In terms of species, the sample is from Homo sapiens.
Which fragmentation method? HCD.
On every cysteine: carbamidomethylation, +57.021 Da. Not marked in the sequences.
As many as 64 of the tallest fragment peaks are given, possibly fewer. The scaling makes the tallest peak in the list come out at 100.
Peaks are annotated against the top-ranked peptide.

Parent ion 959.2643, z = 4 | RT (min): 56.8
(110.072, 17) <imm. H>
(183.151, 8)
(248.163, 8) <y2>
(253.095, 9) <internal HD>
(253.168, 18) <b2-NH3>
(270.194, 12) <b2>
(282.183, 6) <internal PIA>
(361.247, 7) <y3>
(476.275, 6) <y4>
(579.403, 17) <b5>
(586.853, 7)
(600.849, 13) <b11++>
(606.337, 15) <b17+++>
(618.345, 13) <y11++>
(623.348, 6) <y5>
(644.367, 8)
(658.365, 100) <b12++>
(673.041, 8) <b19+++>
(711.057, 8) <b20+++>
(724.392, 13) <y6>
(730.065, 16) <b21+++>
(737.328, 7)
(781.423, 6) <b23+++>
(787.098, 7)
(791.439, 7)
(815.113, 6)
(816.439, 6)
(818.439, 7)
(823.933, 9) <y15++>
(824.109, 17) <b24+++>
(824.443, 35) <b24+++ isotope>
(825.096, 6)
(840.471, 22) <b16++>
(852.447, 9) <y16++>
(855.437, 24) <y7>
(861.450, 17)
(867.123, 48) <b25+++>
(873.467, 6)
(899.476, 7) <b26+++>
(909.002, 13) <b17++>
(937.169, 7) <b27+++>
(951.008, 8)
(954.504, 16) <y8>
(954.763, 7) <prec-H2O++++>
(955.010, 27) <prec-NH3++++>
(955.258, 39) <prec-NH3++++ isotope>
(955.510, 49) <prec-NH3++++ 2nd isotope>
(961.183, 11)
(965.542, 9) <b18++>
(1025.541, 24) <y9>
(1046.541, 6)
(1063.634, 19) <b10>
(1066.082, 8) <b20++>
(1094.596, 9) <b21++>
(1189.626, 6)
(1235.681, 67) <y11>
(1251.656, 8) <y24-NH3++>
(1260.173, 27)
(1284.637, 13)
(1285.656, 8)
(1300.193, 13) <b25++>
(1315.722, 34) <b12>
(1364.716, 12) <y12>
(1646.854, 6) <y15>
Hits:
  LRPVLPTQSAHDPPAVHLSNGPGQEPIAVMTFDLTK	confident
Elemental formula: C171H273N47O51S
Intensity explained: 83%
Bonds covered: 23 of 35
Protein: Sex hormone-binding globulin (SHBG, P04278)
Residues: 30-65
Neutral mass: 3833.028 Da
Order not fixed by the main ion series: L1-R2, P3-L5, P6-A10, P13-V16, P22-G23, T35-K36